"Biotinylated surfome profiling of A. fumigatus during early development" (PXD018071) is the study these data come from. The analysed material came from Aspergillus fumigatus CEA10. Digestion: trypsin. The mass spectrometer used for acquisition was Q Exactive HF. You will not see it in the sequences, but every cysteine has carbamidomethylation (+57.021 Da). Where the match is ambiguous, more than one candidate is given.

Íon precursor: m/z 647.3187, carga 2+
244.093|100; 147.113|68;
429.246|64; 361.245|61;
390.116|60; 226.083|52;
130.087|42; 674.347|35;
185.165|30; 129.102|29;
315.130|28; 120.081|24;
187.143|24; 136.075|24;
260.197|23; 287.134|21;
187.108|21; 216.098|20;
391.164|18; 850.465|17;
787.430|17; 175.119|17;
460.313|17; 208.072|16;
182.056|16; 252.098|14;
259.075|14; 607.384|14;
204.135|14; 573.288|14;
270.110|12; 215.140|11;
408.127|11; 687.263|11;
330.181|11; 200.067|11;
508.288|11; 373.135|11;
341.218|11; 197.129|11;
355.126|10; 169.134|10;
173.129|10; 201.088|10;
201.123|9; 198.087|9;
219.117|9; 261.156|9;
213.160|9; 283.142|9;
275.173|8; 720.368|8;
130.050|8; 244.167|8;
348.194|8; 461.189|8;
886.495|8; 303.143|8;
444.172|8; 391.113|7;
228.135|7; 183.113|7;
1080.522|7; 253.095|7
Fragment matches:
147.113 y1
260.197 y2
361.245 y3
460.313 y4
607.384 y5
850.465 y7
130.050 b1
244.093 b2
315.130 b3
444.172 b4
687.263 b6
129.102 y1-H2O
130.087 y1-NH3
226.083 b2-H2O
216.098 a2
287.134 a3
173.129 int VT-CO
183.113 int VT-H2O
187.143 int TI-CO
197.129 int TI-H2O
201.088 int AE
201.123 int VT
215.140 int TI
330.181 int FVT-H2O
348.194 int FVT
355.126 int ENE-H2O
373.135 int ENE
391.164 int NEF
120.081 F immonium
Candidate: (fo)-TNAENEFVTIK - probable, 90%
Calculated monoisotopic mass: 1292.6248 Da
Error: -1.5 ppm
Explained intensity: 56%
Bonds covered: 9 of 10
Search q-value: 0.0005
From protein: Keratin, type II cytoskeletal 1 (KRT1, P04264)
Protein positions: 278-288
Organism: Homo sapiens
Neutral mass: 1292.623 Da
Residues whose order the peaks leave open: N5-E6